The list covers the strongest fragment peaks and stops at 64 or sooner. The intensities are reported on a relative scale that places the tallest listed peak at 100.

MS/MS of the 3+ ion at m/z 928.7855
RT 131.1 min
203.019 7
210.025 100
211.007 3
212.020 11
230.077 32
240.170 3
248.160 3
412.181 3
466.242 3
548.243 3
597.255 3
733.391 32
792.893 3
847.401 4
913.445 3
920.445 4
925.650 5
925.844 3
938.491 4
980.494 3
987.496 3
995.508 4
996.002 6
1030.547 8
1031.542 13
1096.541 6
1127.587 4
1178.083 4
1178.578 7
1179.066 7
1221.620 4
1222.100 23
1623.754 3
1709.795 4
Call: NN[Deamidated]ISYMADVERSMKNPTVPGLMSTK
Certainty: 20%
Alternatives: N[Deamidated]NISYMADVERSMKNPTVPGLMSTK (15%); NNISYMADVERSMKN[Deamidated]PTVPGLMSTK (5%)
These differ only in where the modification sits.
Precursor neutral mass: 2783.335 Da
Interpreted peaks (first sequence): y2 = 248.160, y4 = 466.242, y7 = 733.391, y10 = 1030.547, y18^2 = 995.508, y20^2 = 1096.541, y21^2 = 1178.083, b2 = 230.077, y11-NH3 = 1127.587, b4-H2O = 412.181, y18^2+i = 996.002, y21^2+i = 1178.578

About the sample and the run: The study's record names Leishmania tarentolae and Trypanosoma cruzi cruzi. Proteins precipitated in cold ammonium acetate/methanol, digested with trypsin, analysed by nanoLC-MS/MS on a Q Exactive Plus with EASY-nanoLC 1000, label-free. The peptides result from digestion with trypsin.